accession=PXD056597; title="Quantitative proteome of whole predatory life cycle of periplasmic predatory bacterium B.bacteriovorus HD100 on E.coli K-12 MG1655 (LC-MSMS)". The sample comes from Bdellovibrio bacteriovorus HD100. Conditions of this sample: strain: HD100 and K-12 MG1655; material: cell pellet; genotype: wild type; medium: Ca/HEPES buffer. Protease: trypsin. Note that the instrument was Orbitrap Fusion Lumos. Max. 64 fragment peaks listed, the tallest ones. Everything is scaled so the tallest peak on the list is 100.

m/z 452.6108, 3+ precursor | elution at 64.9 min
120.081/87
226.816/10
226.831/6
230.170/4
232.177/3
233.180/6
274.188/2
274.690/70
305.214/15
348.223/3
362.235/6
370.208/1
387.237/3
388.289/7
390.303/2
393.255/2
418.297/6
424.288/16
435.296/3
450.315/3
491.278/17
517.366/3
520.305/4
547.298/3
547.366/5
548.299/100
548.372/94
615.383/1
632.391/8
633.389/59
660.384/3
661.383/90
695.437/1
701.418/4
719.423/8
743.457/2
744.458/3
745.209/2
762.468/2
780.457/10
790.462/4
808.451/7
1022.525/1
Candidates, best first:
  (tmtpro)-GEGLFPK(tmtpro) (98%)
Modifications: a TMTpro tag on the N-terminus and a TMTpro tag on K7 | Theoretical neutral mass: 1354.8106 Da | Share of listed intensity explained: 82% | Backbone bonds with an ion: 5 of 6 | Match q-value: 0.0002 | Source protein: ABC-type transporter involved in lipoprotein release (lolE, Q6MIL7) | Taxon: Bdellovibrio bacteriovorus
Ion assignments:
m/z 120.08: imm. F
m/z 274.69: y2^2+
m/z 305.21: tag ion
m/z 348.22: y3^2+
m/z 362.24: b1
m/z 491.28: b2
m/z 520.31: a3
m/z 548.30: b3
m/z 548.37: y2
m/z 633.39: a4
m/z 661.38: b4
m/z 695.44: y3
m/z 780.46: a5
m/z 808.45: b5